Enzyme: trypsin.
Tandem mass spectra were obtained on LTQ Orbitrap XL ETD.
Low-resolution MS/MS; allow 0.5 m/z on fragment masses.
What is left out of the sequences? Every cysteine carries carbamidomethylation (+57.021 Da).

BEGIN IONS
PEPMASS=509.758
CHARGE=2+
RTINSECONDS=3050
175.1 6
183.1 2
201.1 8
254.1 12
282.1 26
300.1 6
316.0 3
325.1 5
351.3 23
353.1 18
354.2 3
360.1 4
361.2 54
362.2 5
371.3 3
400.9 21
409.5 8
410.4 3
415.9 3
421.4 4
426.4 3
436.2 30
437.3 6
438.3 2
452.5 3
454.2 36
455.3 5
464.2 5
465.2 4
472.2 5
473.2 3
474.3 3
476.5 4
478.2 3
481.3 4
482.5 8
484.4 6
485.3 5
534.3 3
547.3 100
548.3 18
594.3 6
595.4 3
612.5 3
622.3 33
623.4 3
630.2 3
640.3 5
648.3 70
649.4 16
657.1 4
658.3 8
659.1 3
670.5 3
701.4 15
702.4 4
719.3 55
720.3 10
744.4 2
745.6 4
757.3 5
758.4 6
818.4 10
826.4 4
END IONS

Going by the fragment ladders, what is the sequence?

Since the precursor at m/z 509.758 has charge 2+, its neutral mass is 1017.501 Da.

With water plus a proton (19.018) as the starting point, the y ladder from the C-terminus reads:
y1 175.1: +156.1 = R
y2 361.2: +186.1 = W
y3 547.3: +186.1 = W
y4 648.3: +101.0 = T
y5 719.3: +71.0 = A
y6 818.4: +99.1 = V
Final y -> MH+: 200.1 = a gap (could be A + E, or L/I + S, or T + V, in either order)

From the N-terminus, the b series, with one proton (1.007) as its origin:
b2 201.1: +200.1 = a gap (could be A + E, or L/I + S, or T + V, in either order)
b3 300.1: +99.0 = V
b4 371.3: +71.2 = A
b5 472.2: +100.9 = T
b6 658.3: +186.1 = W
Last b -> MH+ - H2O (whole peptide): 342.2 = a gap (could be R + W, in either order)

From these steps alone: <200.1>VATWWR.

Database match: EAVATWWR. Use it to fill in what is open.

200.1 = EA (calculated 200.080)
The peptide's calculated mass is 1017.503 Da.

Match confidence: confident, 99%
Annotation: y3 547.3, y4 648.3, y5 719.3, y2 361.2, b5-H2O 454.2, y7-H2O^2 436.2, b3-H2O 282.1, y5-H2O^2 351.3, y6-H2O^2 400.9, y3 isotope 548.3, b4-H2O 353.1, y4 isotope 649.4, y5-H2O 701.4, y6 818.4, y5 isotope 720.3, y6^2 409.5, b2 201.1, b6 658.3, b3 300.1, y1 175.1, b5 472.2, b6-H2O 640.3, b5-H2O isotope 455.3, y2 isotope 362.2, b7-H2O 826.4, b4-H2O isotope 354.2, b4 371.3, b6 isotope 659.1, b2-H2O 183.1